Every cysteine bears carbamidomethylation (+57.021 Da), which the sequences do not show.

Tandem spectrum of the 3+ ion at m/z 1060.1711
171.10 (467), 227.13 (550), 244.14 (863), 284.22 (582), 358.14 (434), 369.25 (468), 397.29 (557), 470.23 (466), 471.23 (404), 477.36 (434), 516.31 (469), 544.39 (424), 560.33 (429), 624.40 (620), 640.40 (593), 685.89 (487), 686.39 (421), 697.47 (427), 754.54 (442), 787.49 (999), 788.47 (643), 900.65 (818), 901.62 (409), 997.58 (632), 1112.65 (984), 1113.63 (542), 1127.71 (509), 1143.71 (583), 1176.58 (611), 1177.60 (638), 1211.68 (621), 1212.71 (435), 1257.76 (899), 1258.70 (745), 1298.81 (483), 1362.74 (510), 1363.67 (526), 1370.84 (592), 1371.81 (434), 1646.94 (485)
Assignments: 477.36 [y5]; 624.40 [y6 +M(ox)]; 1176.58 [y11]; 1362.74 [y13 +SV]; 244.14 [b2 +KD]; 470.23 [b4 +PE]; 640.40 [b6 +GL]; 787.49 [b7 +F]; 900.65 [b8 +L]; 1143.71 [b10 +QD]; 1257.76 [b11 +N]; 1370.84 [b12 +I]; 685.89 [b12++]; 788.47 [b7 M+1]; 901.62 [b8 M+1]; 1258.70 [b11 M+1]; 1363.67 [y13 M+1]; 1371.81 [b12 M+1]
Candidates:
1. KDPEGLFLQDNIVAEFSVDENGHM(ox)SATAK, probability 0.90
Modifications: oxidation on M24
Elemental formula: C137H212N36O49S
Theoretical neutral mass: 3177.4925 Da
Explained intensity: 50%
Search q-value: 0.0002
Neutral mass: 3177.491 Da

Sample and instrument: Digestion of the proteins employed trypsin. Precursor fragmentation: HCD. Low-resolution MS/MS; allow 0.5 m/z on fragment masses.